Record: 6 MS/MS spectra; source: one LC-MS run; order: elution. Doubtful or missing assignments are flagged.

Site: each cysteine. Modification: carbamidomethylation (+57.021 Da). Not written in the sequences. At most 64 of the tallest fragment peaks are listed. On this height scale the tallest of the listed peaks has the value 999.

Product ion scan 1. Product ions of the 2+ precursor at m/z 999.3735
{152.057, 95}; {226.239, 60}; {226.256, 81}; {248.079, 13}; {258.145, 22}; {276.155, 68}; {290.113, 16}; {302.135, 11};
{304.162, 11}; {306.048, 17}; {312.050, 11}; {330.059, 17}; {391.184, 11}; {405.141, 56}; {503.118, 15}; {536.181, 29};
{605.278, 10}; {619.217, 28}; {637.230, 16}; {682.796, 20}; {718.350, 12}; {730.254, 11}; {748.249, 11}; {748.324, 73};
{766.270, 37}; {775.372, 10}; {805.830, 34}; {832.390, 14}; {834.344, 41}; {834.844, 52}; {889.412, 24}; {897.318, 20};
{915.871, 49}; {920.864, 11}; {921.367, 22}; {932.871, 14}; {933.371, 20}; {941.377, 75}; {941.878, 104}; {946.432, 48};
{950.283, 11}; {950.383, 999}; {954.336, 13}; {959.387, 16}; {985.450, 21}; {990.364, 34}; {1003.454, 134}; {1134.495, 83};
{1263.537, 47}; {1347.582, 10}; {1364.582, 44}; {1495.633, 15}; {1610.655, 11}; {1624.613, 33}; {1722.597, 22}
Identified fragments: 258.15: y2-H2O, 276.16: y2, 290.11: b3-H3PO4, 391.18: y3, 405.14: b4-H3PO4, 503.12: b4, 536.18: b5-H3PO4, 637.23: b6-H3PO4, 682.80: y15^2, 718.35: y7, 748.32: y16^2, 766.27: b7-H3PO4, 775.37: y8, 805.83: y17^2, 832.39: y9, 834.34: y18^2, 834.84: y18^2 M+1, 889.41: y10, 897.32: b8-H3PO4, 915.87: y19^2, 946.43: y11, 950.38: precursor-H3PO4^2, 954.34: b9-H3PO4, 985.45: y12-H2O, 990.36: precursor-H2O^2, 1003.45: y12, 1134.50: y13, 1263.54: y14, 1364.58: y15, 1495.63: y16, 1610.66: y17, 1624.61: b18-H3PO4, 1722.60: b18
Potential peptides:
1. S[+79.9663]YGDMTEMGGGGGGGGRDEK, probability 0.99

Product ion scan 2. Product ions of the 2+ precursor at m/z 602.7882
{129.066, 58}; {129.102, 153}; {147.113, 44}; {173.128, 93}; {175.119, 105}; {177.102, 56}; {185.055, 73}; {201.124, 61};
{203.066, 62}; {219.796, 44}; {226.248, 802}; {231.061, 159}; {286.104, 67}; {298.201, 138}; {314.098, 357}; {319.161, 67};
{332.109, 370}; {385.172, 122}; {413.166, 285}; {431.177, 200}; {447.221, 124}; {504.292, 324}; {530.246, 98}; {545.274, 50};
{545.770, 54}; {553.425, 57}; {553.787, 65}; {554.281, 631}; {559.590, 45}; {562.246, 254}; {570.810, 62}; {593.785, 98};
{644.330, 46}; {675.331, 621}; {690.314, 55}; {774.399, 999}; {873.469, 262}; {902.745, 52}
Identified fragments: 129.07: int(GA), 129.10: y1-H2O, 147.11: y1, 173.13: int(TV-CO), 201.12: int(TV), 203.07: a2, 231.06: b2, 314.10: b3-H2O, 319.16: y3, 332.11: b3, 413.17: b4-H2O, 431.18: b4, 447.22: y5, 530.25: b5, 545.27: y11^2, 562.25: y6, 593.79: precursor-H2O^2, 675.33: y7, 774.40: y8, 873.47: y9
Potential peptides:
1. DDTVVLDGAGDK, probability 0.99

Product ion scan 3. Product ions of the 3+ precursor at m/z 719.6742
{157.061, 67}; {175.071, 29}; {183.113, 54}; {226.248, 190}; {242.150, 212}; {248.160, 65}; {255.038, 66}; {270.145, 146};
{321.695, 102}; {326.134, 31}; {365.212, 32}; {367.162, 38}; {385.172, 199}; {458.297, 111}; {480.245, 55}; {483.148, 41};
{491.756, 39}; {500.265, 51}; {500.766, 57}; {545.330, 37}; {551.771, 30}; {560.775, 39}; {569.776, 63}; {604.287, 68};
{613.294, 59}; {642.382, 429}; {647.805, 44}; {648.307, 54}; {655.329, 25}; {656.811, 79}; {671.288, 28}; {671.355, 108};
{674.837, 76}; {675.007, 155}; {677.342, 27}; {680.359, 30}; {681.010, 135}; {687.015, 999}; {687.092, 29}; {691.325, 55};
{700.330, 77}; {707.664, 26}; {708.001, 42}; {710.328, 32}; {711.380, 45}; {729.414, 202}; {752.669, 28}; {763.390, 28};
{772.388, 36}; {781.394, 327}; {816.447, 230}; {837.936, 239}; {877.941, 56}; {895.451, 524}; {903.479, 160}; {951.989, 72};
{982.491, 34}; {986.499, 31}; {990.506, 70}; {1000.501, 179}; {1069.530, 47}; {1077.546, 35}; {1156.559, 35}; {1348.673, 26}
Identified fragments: 157.06: b2-H3PO4, 175.07: int(SS), 248.16: y2, 255.04: b2, 270.15: b3-H3PO4, 321.70: y6^2, 365.21: y7^2, 385.17: b4-H3PO4, 458.30: y4, 483.15: b4, 491.76: b10-H3PO4^2, 545.33: y5, 642.38: y6, 671.29: b13^2, 674.84: y14^2, 687.02: precursor-H3PO4^3, 711.38: b7-H3PO4, 729.41: y7, 772.39: y16-H2O^2, 781.39: y16^2, 816.45: y8, 837.94: y17^2, 895.45: y18^2, 903.48: y9, 951.99: y19^2, 982.49: b10-H3PO4, 986.50: y20-H3PO4^2, 990.51: y10, 1069.53: b11-H3PO4, 1077.55: y11, 1156.56: b12-H3PO4
Potential peptides:
1. SS[+79.9663]LDLGRPSSSSSSSPSPLTK, probability 0.75
2. S[+79.9663]SLDLGRPSSSSSSSPSPLTK, probability 0.25
The doubt is over which residue is modified.

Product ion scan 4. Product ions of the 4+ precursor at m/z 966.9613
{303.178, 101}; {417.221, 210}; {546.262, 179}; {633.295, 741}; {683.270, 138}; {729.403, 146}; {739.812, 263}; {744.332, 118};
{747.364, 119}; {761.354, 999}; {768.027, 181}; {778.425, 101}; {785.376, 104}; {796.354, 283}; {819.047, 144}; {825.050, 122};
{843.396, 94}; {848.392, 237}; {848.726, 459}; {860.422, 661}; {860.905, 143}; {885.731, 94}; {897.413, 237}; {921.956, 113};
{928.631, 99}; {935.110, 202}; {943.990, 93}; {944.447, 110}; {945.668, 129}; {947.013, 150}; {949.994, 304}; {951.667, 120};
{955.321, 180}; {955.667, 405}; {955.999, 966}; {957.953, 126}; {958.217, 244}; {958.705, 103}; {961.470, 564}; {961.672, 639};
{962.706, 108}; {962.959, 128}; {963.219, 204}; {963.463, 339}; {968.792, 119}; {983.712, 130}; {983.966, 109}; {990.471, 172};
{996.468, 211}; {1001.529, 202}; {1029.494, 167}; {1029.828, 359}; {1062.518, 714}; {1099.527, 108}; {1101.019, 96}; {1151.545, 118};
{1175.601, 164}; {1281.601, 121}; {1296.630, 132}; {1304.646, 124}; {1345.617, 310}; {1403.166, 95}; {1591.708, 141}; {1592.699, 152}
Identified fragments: 303.18: y2, 417.22: y3, 546.26: y4, 633.30: y5, 683.27: b12^2, 739.81: b13^2, 744.33: y6-NH3, 747.36: b14-H3PO4^2, 761.35: y6, 768.03: b21^3, 796.35: b14^2, 843.40: y7-NH3, 860.42: y7, 897.41: b25^3, 935.11: b26^3, 944.45: y8-NH3, 961.47: y8, 962.71: precursor-NH3^4, 962.96: precursor-NH3^4 M+1, 968.79: b27^3, 1062.52: y9, 1101.02: b20^2, 1151.55: b21^2, 1175.60: y10, 1296.63: b25-H3PO4^2, 1304.65: y11, 1345.62: b25^2, 1591.71: b14, 1592.70: b14 M+1
Potential peptides:
1. DPSRAS[+79.9663]LGNEEELIKPPESATSTAELTTVQSENQR, probability 0.55
2. DPS[+79.9663]RASLGNEEELIKPPESATSTAELTTVQSENQR, probability 0.35
The doubt is over which residue is modified.

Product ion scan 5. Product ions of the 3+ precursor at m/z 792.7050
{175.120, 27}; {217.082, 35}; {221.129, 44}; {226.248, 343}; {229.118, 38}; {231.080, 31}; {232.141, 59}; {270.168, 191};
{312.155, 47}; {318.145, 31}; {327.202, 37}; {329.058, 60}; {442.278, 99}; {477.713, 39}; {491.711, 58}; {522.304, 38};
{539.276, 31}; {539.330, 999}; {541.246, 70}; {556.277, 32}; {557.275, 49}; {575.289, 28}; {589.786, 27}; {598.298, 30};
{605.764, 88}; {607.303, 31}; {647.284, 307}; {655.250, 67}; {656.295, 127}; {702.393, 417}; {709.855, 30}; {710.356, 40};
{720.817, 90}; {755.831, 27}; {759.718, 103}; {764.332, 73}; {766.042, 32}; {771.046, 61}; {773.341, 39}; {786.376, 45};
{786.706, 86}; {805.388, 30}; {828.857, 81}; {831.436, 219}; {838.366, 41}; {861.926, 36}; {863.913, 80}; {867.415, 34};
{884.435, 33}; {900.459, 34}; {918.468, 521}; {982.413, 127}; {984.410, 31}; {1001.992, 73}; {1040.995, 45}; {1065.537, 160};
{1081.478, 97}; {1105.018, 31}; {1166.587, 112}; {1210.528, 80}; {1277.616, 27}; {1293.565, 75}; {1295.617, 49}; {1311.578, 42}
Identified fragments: 175.12: y1, 217.08: int(SE), 229.12: int(VE), 231.08: b2-H3PO4, 232.14: y2, 270.17: y5^2, 327.20: int(PTK), 329.06: b2, 442.28: y4, 491.71: b8^2, 522.30: y5-NH3, 539.33: y5, 541.25: b9^2, 556.28: int(PMVVE), 557.28: b5-H3PO4, 575.29: y10-NH3^2, 605.76: b10^2, 607.30: b11-H3PO4^2, 647.28: b11-H2O^2, 655.25: b5, 656.30: b11^2, 702.39: y6, 720.82: b12-H2O^2, 764.33: b13-H2O^2, 773.34: b13^2, 786.71: precursor-H2O^3, 828.86: b14-H2O^2, 831.44: y7, 884.44: b8-H3PO4, 900.46: y8-H2O, 918.47: y8, 982.41: b8, 1065.54: y9, 1081.48: b9, 1166.59: y10, 1210.53: b10, 1277.62: y11-H2O, 1293.57: b11-H2O, 1295.62: y11, 1311.58: b11
Potential peptides:
1. M[+15.9949]T[+79.9663]PTKPMVVETFSEYPPLGR, probability 0.95

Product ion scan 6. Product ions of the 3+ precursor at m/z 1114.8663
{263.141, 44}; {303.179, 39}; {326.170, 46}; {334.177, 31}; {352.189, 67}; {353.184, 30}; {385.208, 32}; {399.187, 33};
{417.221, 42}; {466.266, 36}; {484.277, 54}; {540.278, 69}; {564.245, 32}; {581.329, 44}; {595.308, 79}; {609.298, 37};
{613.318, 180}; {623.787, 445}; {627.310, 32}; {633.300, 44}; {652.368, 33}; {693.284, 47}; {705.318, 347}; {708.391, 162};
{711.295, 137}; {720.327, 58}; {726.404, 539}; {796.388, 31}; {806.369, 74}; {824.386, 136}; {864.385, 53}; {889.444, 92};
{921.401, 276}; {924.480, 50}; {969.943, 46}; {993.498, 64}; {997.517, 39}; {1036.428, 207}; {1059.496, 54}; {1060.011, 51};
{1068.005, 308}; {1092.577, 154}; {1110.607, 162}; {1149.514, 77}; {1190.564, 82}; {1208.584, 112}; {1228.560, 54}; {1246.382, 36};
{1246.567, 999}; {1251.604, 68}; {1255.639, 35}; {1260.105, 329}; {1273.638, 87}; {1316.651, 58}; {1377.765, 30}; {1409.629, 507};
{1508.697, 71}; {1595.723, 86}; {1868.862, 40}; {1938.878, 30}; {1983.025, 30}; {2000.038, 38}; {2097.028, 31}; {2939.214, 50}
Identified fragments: 263.14: int(VY), 303.18: y2, 326.17: int(PLD), 385.21: int(LPSS), 417.22: y3, 484.28: b5-H3PO4, 540.28: int(PVASGQ), 564.25: b5-H2O, 581.33: int(PSSLPV), 613.32: b6-H3PO4, 623.79: y12^2, 633.30: y5, 693.28: b6-H2O, 705.32: y13^2, 711.30: b6, 720.33: y6, 726.40: b7-H3PO4, 796.39: a7, 806.37: b7-H2O, 824.39: b7, 864.39: y8, 921.40: y9, 969.94: y19^2, 997.52: b10-H3PO4, 1036.43: y10, 1059.50: y21-NH3^2, 1068.01: y21^2, 1110.61: b11-H3PO4, 1149.51: y11, 1190.56: b11-H2O, 1208.58: b11, 1228.56: y12-H2O, 1246.57: y12, 1260.11: y25^2, 1316.65: y26^2, 1377.77: b14-H3PO4, 1409.63: y13, 1508.70: y14, 1595.72: y15, 1938.88: y19, 2097.03: b20
Potential peptides:
1. TLS[+79.9663]SLELPSSLPVASGQSVYPLDGGSSSENQR, probability 0.50
2. TLSS[+79.9663]LELPSSLPVASGQSVYPLDGGSSSENQR, probability 0.30
3. T[+79.9663]LSSLELPSSLPVASGQSVYPLDGGSSSENQR, probability 0.20
The doubt is over which residue is modified.

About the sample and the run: Sample organism: Arabidopsis thaliana. Experimental condition: strain: Col-0; genotype: wild type; material: root; treatment: abscisic acid (ABA); dose: 50 µM; time: 0 min; extract: phosphopeptide enrichment (HAMMOC). Proteins were digested with trypsin. Spectra from Q Exactive, fragmentation method HCD.